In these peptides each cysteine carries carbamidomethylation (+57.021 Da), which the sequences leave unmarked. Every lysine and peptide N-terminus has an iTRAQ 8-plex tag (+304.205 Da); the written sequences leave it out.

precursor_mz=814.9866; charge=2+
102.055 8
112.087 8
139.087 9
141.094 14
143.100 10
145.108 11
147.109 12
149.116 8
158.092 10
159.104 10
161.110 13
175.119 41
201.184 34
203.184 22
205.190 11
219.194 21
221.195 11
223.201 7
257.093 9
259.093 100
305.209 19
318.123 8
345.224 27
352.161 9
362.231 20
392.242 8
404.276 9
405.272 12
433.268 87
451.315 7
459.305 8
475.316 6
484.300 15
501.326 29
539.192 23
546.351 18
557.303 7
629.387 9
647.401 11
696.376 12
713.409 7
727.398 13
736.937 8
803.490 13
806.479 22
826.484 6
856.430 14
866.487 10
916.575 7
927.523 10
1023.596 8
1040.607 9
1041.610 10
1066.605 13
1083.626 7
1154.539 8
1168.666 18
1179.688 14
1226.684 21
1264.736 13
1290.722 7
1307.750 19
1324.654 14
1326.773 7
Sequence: QITVGLPDRLGR [99%]
PTMs: only the fixed ones | Elemental formula: C64[13C]7H125N22[15N]O20 | Monoisotopic mass: 1627.9676 Da | Mass error: -5.5 ppm | Intensity explained: 38% | Bonds covered: 8 of 11 | Protein match: ATP-dependent zinc metalloprotease FtsH (ftsH, A0A6B9XNC3) | Neutral mass: 1627.959 Da | Residues whose order the peaks leave open: V4-G5, P7-D8, L10-G11
Peak labels:
102.055 8 unassigned
112.087 8 R-NH3 immonium
139.087 9 unassigned
141.094 14 unassigned
143.100 10 unassigned
145.108 11 unassigned
147.109 12 unassigned
149.116 8 unassigned
158.092 10 y1-NH3
159.104 10 unassigned
161.110 13 unassigned
175.119 41 y1
201.184 34 unassigned
203.184 22 unassigned
205.190 11 unassigned
219.194 21 unassigned
221.195 11 unassigned
223.201 7 unassigned
257.093 9 unassigned
259.093 100 unassigned
305.209 19 unassigned
318.123 8 unassigned
345.224 27 y3
352.161 9 unassigned
362.231 20 unassigned
392.242 8 unassigned
404.276 9 unassigned
405.272 12 a1
433.268 87 b1
451.315 7 unassigned
459.305 8 unassigned
475.316 6 unassigned
484.300 15 y4-NH3
501.326 29 y4
539.192 23 unassigned
546.351 18 b2
557.303 7 unassigned
629.387 9 b3-H2O
647.401 11 b3
696.376 12 y6-NH3
713.409 7 y6
727.398 13 unassigned
736.937 8 unassigned
803.490 13 b5
806.479 22 p-NH3++
826.484 6 y7
856.430 14 unassigned
866.487 10 y8-NH3
916.575 7 b6
927.523 10 unassigned
1023.596 8 unassigned
1040.607 9 unassigned
1041.610 10 unassigned
1066.605 13 y10-NH3
1083.626 7 y10
1154.539 8 unassigned
1168.666 18 unassigned
1179.688 14 y11-NH3
1226.684 21 unassigned
1264.736 13 unassigned
1290.722 7 unassigned
1307.750 19 unassigned
1324.654 14 unassigned
1326.773 7 unassigned

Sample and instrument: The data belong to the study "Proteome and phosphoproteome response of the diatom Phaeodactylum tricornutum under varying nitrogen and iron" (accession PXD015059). Biological source: Phaeodactylum tricornutum. Proteolytic enzyme: trypsin. Tandem mass spectra were obtained on LTQ Orbitrap Velos.